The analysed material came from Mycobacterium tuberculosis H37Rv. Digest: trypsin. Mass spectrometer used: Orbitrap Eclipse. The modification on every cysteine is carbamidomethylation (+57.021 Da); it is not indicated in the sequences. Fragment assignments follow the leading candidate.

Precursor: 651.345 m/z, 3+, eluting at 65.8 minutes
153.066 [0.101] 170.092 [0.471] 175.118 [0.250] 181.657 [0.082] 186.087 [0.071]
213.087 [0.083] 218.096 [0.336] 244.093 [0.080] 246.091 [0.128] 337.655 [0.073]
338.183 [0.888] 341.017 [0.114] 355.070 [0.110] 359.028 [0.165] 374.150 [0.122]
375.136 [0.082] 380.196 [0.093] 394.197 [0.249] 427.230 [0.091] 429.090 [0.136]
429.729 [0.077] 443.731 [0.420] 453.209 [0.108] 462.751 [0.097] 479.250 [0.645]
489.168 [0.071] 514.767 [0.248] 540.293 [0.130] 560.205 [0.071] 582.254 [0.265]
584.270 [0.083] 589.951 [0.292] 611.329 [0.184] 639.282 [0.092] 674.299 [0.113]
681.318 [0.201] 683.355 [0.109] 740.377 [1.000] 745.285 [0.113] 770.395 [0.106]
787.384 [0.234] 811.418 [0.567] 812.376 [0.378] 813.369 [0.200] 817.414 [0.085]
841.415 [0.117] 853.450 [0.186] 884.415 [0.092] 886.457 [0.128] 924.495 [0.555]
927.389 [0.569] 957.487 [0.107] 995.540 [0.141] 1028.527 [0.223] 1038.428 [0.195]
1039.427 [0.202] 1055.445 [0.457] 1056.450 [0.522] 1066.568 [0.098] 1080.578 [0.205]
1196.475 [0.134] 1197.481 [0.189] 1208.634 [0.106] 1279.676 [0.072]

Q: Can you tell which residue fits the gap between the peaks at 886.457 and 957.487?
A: The gap comes to 71.030. The residue that fits is alanine (A), residue mass 71.037.

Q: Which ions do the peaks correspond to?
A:
175.118  y1
683.355  y6
740.377  y7
811.418  y8
924.495  y9
462.751  y9++
995.540  y10
1066.568  y11
674.299  b6
337.655  b6++
787.384  b7
394.197  b7++
886.457  b8
443.731  b8++
957.487  b9
479.250  b9++
1028.527  b10
514.767  b10++

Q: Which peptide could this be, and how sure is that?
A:
1. AHNHDVLVAALAGTAQHAR (99%)
Another precursor seems to contribute: NMQDMVEDYR, 2+, precursor 650.77. Ions: b2 246.091, y2 338.183, b3 374.150, y3 453.209, y4 582.254, y5 681.318, y7 927.389, y8 1055.445